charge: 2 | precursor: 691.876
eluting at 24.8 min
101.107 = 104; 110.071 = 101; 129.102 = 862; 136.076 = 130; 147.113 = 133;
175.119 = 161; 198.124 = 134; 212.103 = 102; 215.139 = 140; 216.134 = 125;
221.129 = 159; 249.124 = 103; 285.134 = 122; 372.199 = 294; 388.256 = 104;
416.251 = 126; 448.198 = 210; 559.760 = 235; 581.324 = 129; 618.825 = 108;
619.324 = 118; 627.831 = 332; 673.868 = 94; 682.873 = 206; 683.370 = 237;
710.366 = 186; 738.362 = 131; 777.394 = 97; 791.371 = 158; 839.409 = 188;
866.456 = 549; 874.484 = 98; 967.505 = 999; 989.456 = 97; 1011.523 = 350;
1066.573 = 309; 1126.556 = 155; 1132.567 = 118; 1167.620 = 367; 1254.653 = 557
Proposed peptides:
#1 KSTVTGVEMFRK, probability 99%
PTMs: none
Elemental formula: C60H103N17O18S
Protein: Elongation factor Tu (tuf, A0A2G9IHV0)
Protein's organism: Prevotella intermedia
Precursor neutral mass: 1381.737 Da
Stretches of unproven order: G6-V7, M9-R11
Fragment matches:
101.107 = 104 a1; 110.071 = 101 ?; 129.102 = 862 y1-H2O; 136.076 = 130 ?; 147.113 = 133 y1;
175.119 = 161 ?; 198.124 = 134 b2-H2O; 212.103 = 102 ?; 215.139 = 140 ?; 216.134 = 125 b2;
221.129 = 159 ?; 249.124 = 103 ?; 285.134 = 122 ?; 372.199 = 294 ?; 388.256 = 104 a4;
416.251 = 126 b4; 448.198 = 210 ?; 559.760 = 235 ?; 581.324 = 129 y4; 618.825 = 108 b11 2+;
619.324 = 118 b11 2+ M+1; 627.831 = 332 y11 2+; 673.868 = 94 ?; 682.873 = 206 parent-H2O 2+; 683.370 = 237 parent-NH3 2+;
710.366 = 186 y5; 738.362 = 131 ?; 777.394 = 97 ?; 791.371 = 158 ?; 839.409 = 188 ?;
866.456 = 549 y7; 874.484 = 98 ?; 967.505 = 999 y8; 989.456 = 97 ?; 1011.523 = 350 ?;
1066.573 = 309 y9; 1126.556 = 155 ?; 1132.567 = 118 ?; 1167.620 = 367 y10; 1254.653 = 557 y11

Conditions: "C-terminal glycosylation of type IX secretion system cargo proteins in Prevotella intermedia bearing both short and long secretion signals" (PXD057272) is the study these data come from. Sample species: Prevotella intermedia ATCC 25611 = DSM 20706. Recorded for this sample: strain: ATCC 25611; medium: brain-heart infusion and tryptic soy broth with hemin, vitamin K and cysteine; time: 24 h growth. For digestion, trypsin was used. Spectrometer: Orbitrap Fusion Lumos.